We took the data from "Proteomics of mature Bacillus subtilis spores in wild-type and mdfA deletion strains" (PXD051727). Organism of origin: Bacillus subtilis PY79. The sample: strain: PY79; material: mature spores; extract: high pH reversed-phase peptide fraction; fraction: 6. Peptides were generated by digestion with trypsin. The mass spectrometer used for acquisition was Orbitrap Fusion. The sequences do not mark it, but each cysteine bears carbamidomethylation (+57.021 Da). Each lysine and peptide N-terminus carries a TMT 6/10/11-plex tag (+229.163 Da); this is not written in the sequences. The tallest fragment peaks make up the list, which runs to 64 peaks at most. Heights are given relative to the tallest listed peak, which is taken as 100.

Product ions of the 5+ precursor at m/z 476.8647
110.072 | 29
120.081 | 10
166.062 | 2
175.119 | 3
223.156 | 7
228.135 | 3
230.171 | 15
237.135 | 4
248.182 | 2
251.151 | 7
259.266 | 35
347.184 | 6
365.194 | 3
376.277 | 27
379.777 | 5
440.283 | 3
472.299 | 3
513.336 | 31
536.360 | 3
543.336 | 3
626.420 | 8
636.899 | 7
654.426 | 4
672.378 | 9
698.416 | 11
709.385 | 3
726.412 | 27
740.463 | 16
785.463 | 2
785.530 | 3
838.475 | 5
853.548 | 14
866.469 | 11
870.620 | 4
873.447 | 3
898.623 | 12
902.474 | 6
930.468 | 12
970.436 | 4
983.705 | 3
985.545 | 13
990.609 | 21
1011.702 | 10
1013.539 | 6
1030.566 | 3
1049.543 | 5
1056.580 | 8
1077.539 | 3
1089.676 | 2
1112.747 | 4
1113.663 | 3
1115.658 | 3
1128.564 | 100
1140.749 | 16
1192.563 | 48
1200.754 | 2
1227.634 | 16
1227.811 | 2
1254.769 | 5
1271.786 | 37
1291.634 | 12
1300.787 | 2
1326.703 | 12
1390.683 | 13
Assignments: y(1) 376.277, y(2) 513.336, y(3) 626.420, y(4) 740.463, y(5) 853.548, y(6) 990.609, y(7) 1089.676, b(5) 726.412, b(6) 873.447, b(7) 930.468, b(8) 1077.539, b(9) 1192.563, b(10) 1291.634, b(2)-NH3 440.283, b(5)-NH3 709.385, b(7)-CH4SO 866.469, b(8)-CH4SO 1013.539, b(9)-CH4SO 1128.564, b(10)-CH4SO 1227.634, b(11)-CH4SO 1326.703, a(5) 698.416, a(7) 902.474, a(8) 1049.543, int. HL-CO 223.156, int. LN 228.135, int. VH 237.135, int. HL 251.151, int. HLN 365.194, H immonium 110.072, F immonium 120.081, tag ion 230.171
Proposed peptide: ARPGDM(ox)GFDVVHLNLHK (prob. 99%)
Formula: C100[13C]8H172N28[15N]2O28S; Bond coverage: 12 of 16; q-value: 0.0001; Protein: Probable glycine dehydrogenase (decarboxylating) subunit 2 (gcvPB, P54377); Position in protein: 257-273; Species: Bacillus subtilis; Neutral mass: 2379.287 Da